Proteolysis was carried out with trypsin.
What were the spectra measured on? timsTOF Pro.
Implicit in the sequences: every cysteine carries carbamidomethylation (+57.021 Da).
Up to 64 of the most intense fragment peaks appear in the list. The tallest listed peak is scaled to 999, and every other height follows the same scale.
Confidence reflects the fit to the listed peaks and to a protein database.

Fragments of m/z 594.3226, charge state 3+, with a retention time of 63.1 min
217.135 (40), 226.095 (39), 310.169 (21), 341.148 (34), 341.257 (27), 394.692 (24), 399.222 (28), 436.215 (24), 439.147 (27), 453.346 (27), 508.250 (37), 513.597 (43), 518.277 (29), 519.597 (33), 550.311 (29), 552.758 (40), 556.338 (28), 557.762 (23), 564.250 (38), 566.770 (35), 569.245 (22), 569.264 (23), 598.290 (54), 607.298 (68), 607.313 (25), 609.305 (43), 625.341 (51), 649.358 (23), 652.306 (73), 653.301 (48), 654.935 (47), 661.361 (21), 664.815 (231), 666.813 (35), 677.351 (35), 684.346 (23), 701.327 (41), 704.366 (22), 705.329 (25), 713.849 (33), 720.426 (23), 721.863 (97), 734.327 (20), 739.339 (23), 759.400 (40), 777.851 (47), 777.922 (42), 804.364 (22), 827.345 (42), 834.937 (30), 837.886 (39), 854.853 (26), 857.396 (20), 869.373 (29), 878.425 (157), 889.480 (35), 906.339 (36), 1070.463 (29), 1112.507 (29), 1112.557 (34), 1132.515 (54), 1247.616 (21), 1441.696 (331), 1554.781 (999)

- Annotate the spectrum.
  * 878.43 = y7
* 508.25 = y8(2+) +H
* 1112.56 = y9 +P
* 607.30 = y10(2+) +T
* 664.82 = y11(2+) +D
* 1441.70 = y12 +L
* 1554.78 = y13 +I
* 453.35 = b4
* 598.29 = y10-H2O(2+)

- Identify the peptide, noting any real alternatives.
  LIILDTPHPDENIYK
Certainty: secure

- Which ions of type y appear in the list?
  y7, y8, y9, y10, y11, y12 and y13.

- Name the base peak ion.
  The ion observed at m/z 1554.781 is y13. It represents the last 13 residues (ILDTPHPDENIYK), charge 1+.

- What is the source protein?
  Alpha/beta hydrolase fold protein (Fjoh_3105, A5FF96), residues 130 to 144.

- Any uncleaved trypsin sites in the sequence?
  None.